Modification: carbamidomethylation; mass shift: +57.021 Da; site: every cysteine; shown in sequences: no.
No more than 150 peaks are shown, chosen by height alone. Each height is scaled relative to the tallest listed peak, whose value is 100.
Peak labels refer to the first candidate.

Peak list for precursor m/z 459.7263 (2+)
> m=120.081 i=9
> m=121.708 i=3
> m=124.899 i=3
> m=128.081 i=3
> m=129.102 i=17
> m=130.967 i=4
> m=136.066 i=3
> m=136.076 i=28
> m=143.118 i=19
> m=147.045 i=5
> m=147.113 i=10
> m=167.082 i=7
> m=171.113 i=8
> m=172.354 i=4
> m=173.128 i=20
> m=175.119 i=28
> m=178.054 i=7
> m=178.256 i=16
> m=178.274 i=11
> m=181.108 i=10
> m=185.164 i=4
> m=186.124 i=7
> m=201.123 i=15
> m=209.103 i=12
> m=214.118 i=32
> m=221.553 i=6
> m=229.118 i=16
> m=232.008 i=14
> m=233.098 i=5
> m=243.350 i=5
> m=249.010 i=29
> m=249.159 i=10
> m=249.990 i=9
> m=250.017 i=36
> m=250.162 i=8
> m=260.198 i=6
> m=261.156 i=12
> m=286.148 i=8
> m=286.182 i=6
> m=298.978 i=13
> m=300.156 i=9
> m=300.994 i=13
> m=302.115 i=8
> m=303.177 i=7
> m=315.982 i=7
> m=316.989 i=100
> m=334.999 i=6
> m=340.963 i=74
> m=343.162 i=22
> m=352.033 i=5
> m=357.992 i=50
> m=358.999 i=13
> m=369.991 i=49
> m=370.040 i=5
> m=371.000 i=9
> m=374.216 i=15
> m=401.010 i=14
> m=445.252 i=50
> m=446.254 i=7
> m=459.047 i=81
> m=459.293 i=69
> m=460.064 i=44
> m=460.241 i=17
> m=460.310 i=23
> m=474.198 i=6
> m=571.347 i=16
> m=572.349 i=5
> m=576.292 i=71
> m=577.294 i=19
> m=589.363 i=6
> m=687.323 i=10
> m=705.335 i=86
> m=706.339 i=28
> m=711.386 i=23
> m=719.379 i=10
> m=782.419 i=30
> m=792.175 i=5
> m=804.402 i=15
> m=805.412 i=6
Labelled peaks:
- 175.12: y1
- 303.18: y2
- 374.22: y3
- 445.25: y4
- 576.29: y5
- 705.34: y6
- 804.40: y7
- 214.12: b2
- 343.16: b3
- 474.20: b4
- 286.15: y2-NH3
- 687.32: y6-H2O
- 186.12: a2
- 446.25: y4 M+1
- 577.29: y5 M+1
- 706.34: y6 M+1
- 805.41: y7 M+1
Putative peptide: (+43.01)-AVEMAAQR, good
Modifications: carbamylation on the N-terminus
Elemental formula: C36H63N13O13S
Matched intensity: 28%
Bond coverage: 7 of 7
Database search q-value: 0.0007
Protein match: Glycerol-3-phosphate phosphatase (Pgp, Q8CHP8)
Residues: 221-228
Species: Mus musculus
Measured neutral mass: 917.438 Da
Order taken from the database: none

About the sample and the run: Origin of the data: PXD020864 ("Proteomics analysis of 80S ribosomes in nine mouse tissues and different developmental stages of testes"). Organism(s): Mus musculus. Proteins were subjected to digestion with trypsin. Instrument: Orbitrap Fusion Lumos (fragmentation by HCD).